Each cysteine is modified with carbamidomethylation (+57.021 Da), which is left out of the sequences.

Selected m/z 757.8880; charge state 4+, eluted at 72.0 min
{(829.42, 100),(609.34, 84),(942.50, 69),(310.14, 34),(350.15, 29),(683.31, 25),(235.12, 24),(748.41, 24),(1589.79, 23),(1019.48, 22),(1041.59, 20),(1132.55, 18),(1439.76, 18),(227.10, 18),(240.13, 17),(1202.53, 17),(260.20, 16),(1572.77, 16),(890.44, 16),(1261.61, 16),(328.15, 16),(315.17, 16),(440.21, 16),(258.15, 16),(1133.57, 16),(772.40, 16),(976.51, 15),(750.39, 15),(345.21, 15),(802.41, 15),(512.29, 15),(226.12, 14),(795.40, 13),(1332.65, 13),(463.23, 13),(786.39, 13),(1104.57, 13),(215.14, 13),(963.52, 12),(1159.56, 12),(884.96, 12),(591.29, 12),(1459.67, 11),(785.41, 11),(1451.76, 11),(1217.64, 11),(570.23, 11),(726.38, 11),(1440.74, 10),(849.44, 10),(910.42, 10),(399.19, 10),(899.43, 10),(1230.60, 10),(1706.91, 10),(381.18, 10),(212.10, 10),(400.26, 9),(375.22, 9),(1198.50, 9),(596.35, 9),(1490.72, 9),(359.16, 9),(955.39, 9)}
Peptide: VGTAEIEDALADHPAVPETAVIGYPHDIK
Confidence: high, 90%
Mods: none
Monoisotopic mass: 3027.5189 Da
Explained intensity: 54%
Precursor neutral mass: 3027.523 Da
Annotation: 227.10: PE internal; 235.12: HP internal; 240.13: b3-H2O+; 258.15: b3+; 260.20: y2+; 310.14: PET-H2O internal; 328.15: PET internal; 350.15: DHP internal; 359.16: GTAE internal; 375.22: y3+; 399.19: PETA internal; 440.21: b5-H2O+; 512.29: y4+; 609.34: y5+; 772.40: y6+; 786.39: b16-H2O++; 795.40: b16++; 829.42: y7+; 899.43: b18-H2O++; 942.50: y8+; 1041.59: y9+; 1439.76: y13+; 1490.72: b15+; 1589.79: b16+; 1706.91: y16+

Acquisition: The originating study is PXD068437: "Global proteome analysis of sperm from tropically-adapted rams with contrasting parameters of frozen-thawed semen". The sample material stems from Ovis aries. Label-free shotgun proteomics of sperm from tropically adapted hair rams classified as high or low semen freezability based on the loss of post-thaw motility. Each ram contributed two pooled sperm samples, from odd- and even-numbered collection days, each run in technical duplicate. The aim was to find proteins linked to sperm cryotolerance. Digestion of the proteins employed trypsin. The experiment used Q Exactive Plus as its mass spectrometer.